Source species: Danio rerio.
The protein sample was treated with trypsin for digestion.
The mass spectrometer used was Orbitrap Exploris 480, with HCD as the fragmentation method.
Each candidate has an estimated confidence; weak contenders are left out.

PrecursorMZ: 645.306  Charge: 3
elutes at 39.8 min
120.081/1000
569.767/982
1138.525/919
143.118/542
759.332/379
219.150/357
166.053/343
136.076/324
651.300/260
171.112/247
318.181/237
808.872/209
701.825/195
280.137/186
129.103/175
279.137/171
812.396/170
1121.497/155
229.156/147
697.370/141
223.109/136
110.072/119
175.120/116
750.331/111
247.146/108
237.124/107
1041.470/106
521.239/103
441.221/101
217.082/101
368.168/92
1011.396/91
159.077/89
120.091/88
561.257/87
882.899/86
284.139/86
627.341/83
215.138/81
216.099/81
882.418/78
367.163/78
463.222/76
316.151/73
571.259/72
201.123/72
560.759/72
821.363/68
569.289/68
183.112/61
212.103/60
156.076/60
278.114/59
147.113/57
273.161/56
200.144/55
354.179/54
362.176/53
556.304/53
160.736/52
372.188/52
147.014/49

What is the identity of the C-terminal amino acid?
The residue is arginine (R).

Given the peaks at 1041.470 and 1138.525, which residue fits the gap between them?
A gap of 97.055 fits proline (P), residue mass 97.053.

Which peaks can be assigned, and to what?
120.081 -> imm. F; 569.767 -> y9²⁺; 1138.525 -> y9; 143.118 -> a2; 759.332 -> y12²⁺; 219.150 -> int(FV-CO); 136.076 -> imm. Y; 651.300 -> y10²⁺; 171.112 -> b2; 318.181 -> b3; 808.872 -> y13²⁺; 701.825 -> y11²⁺; 812.396 -> y6; 1121.497 -> y9-NH3; 697.370 -> y5; 110.072 -> imm. H; 175.120 -> y1; 750.331 -> y12-H2O²⁺; 247.146 -> int(FV); 1041.470 -> y8; 521.239 -> y8²⁺; 441.221 -> y3; 217.082 -> int(DT); 561.257 -> y9-NH3²⁺; 882.418 -> y14²⁺; 463.222 -> int(FVDT); 316.151 -> int(VDT); 560.759 -> y9-H2O²⁺; 569.289 -> y4; 212.103 -> int(PN); 372.188 -> int(DKQ)

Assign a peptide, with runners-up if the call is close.
  GIFVDTYPNDDKQHER (99%)

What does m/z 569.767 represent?
The m/z 569.767 peak is y9²⁺, meaning the last 9 residues (PNDDKQHER), charge 2+.

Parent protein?
Lectin, mannose-binding 2-like b (lman2lb, Q08C89), residues 161 to 176.

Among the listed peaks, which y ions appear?
y1, y3, y4, y5, y6, y8, y9, y10, y11, y12, y13 and y14.